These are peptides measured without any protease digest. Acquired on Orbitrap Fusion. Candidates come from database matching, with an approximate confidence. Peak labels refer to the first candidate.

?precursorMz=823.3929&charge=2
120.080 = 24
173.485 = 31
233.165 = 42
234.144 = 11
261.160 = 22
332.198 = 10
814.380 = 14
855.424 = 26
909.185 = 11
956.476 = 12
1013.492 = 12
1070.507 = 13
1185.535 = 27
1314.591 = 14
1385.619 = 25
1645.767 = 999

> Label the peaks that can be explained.
| m/z | ion |
|---|---|
| 1645.767 | precursor |
| 233.165 | a2 |
| 1185.535 | y13 |
| 855.424 | y9 |
| 1385.619 | y15 |
| 120.080 | F immonium |
| 261.160 | b2 |
| 814.380 | precursor-H2O++ |
| 1314.591 | y14 |
| 1070.507 | y12 |
| 956.476 | y10 |
| 1013.492 | y11 |
| 234.144 | y2 |
| 332.198 | b3 |

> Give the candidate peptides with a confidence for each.
FLAEDGGTGGGSTYVSK - 0.99